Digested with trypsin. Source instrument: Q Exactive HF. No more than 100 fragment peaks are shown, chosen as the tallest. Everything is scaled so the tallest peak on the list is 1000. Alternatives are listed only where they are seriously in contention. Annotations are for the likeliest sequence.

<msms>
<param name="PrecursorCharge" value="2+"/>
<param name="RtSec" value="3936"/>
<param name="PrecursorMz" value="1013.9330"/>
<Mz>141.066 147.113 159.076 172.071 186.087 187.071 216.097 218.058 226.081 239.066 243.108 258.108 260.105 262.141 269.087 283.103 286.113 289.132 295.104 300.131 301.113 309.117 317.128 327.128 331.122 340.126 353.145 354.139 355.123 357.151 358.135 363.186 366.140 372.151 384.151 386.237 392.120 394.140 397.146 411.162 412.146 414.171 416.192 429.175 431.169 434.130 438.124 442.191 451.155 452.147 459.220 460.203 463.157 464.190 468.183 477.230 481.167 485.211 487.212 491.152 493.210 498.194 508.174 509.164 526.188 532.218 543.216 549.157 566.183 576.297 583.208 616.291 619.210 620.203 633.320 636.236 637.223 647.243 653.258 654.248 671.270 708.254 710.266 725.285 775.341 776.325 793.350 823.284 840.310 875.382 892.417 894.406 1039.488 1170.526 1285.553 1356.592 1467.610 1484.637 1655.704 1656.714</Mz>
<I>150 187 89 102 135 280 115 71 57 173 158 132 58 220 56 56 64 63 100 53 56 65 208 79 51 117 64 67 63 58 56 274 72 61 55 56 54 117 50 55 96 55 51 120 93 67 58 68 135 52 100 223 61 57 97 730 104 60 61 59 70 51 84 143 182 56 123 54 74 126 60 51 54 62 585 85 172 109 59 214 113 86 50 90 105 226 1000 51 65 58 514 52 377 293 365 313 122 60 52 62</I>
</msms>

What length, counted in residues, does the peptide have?
Number of residues: 19.

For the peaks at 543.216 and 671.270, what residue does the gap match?
Gap of 128.054 observed, consistent with residue mass 128.059 for glutamine (Q).

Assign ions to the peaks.
  147.113 y1 +K
  262.141 y2 +D
  363.186 y3 +T
  477.230 y4 +N
  576.297 y5 +V
  633.320 y6 +G
  793.350 y7 +C[+57.0215]
  892.417 y8 +V
  1039.488 y9 +F
  1170.526 y10 +M
  1285.553 y11 +D
  1356.592 y12 +A
  1484.637 y13 +Q
  1655.704 y15 +GN
  187.071 b2 +AD
  258.108 b3 +A
  372.151 b4 +N
  429.175 b5 +G
  543.216 b6 +N
  671.270 b7 +Q
  459.220 y4-18
  460.203 y4-17
  616.291 y6-17
  775.341 y7-18
  776.325 y7-17
  1467.610 y13-17
  354.139 b4-18
  355.123 b4-17
  411.162 b5-18
  412.146 b5-17
  526.188 b6-17
  653.258 b7-18
  654.248 b7-17
  725.285 b8-17
  840.310 b9-17
  159.076 a2
  172.071 NG internal
  186.087 AN internal
  216.097 NT internal
  218.058 C[+57.0215]G internal
  243.108 NQ internal
  260.105 VC[+57.0215] internal
  286.113 NGN internal
  300.131 GNQ internal
  301.113 DAN internal
  317.128 VC[+57.0215]G internal
  331.122 NTD internal
  357.151 ANGN internal
  358.135 DANG internal
  394.140 DMF internal
  414.171 NGNQ internal
  416.192 VC[+57.0215]GV internal
  431.169 C[+57.0215]GVN internal
  493.210 DMFV internal
  1656.714 y15 13C

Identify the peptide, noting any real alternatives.
ADANGNQADMFVC[+57.0215]GVNTDK (prob. 0.99)